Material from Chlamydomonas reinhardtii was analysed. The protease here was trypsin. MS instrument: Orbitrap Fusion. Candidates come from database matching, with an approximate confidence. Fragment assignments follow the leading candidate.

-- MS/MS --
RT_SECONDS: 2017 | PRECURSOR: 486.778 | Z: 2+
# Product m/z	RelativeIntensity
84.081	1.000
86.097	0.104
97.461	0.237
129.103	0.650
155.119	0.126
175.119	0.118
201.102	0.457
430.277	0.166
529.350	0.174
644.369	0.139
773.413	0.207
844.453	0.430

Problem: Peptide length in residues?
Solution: Number of residues: 9.

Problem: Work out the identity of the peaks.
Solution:
immonium K-NH3 84.08
immonium L/I 86.10
y1 175.12
y4 430.28
y5 529.35
y6 644.37
y7 773.41
y8 844.45

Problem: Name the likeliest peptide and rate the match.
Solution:
1. KAEDVAALR [0.99]

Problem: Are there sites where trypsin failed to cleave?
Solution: Missed cleavage count: 1; located after K1.

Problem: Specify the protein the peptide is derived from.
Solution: Chloroplast ribonuclease (RNB2, A3RLY2), residues 443 to 451; it is shared, with other genes numbering 1.